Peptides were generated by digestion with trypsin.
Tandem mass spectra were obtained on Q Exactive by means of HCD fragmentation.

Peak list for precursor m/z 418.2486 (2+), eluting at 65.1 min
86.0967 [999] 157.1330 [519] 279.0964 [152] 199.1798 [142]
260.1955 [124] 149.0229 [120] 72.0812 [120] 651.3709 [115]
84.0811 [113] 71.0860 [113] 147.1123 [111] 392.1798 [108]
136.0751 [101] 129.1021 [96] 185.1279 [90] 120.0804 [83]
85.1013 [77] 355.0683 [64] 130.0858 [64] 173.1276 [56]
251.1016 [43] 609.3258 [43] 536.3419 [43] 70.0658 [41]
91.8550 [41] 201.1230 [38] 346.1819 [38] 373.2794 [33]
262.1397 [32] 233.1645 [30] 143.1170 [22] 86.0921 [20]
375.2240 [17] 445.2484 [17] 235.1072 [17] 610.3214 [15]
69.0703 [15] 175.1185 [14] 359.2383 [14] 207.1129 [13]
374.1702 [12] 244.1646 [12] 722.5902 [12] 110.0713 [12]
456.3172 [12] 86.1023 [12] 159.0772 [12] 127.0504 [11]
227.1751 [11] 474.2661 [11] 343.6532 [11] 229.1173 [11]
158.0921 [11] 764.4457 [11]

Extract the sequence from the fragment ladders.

For the precursor at m/z 418.2486 in charge state 2+, the neutral mass is 834.483 Da.

y ladder, starting at 19.018 for water plus a proton, read from the C-terminus:
y1 147.1123: +128.0945 = K
y2 260.1955: +113.0832 = L/I
y3 373.2794: +113.0839 = L/I
y4 536.3419: +163.0625 = Y
y5 651.3709: +115.0290 = D
y6 764.4457: +113.0748 = L/I
Last y ion to whole peptide (MH+): 71.04 = A

matched_peptide = ALDYLLK; calculated_mass = 834.485 Da. Telling L from I takes more than these masses.

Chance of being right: 99%
Peak identities: 86.0967 = Imm-L/I, 157.1330 = a2, 279.0964 = internal DY, 199.1798 = internal LL-CO, 260.1955 = y2, 651.3709 = y5, 84.0811 = Imm-K-NH3, 147.1123 = y1, 392.1798 = internal LDY, 136.0751 = Imm-Y, 129.1021 = y1-H2O, 185.1279 = b2, 130.0858 = y1-NH3, 251.1016 = internal DY-CO, 536.3419 = y4, 201.1230 = internal LD-CO, 373.2794 = y3, 227.1751 = internal LL, 229.1173 = internal LD, 764.4457 = y6